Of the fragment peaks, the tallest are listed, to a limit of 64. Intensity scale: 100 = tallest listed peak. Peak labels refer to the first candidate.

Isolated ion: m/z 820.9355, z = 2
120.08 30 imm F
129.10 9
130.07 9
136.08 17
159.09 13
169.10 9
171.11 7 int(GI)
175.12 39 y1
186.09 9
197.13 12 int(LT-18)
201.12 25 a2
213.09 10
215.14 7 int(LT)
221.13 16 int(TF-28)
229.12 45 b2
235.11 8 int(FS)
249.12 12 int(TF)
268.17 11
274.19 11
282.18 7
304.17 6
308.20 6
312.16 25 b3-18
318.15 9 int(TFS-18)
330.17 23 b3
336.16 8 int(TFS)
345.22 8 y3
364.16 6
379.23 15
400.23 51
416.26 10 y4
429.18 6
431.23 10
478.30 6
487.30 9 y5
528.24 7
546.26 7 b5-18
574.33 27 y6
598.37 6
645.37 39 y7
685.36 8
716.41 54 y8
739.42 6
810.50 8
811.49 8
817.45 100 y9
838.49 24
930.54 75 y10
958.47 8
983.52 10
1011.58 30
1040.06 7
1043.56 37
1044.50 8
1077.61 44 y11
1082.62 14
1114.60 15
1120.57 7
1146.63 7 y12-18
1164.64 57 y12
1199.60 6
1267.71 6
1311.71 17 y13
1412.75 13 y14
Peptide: VETFSFLTAASAAGIR
Estimated confidence: secure, 99%
PTMs: none | Chemical formula: C74H117N19O23 | Calculated mass: 1639.8570 Da | Mass error: -0.3 ppm | Species: Frankia alni | Stretches of unproven order: V1-E2, G14-I15

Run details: The biological material was derived from Frankia alni ACN14a. Sample conditions: strain: ACN14a. The proteins underwent trypsin digestion. The data come from Q Exactive.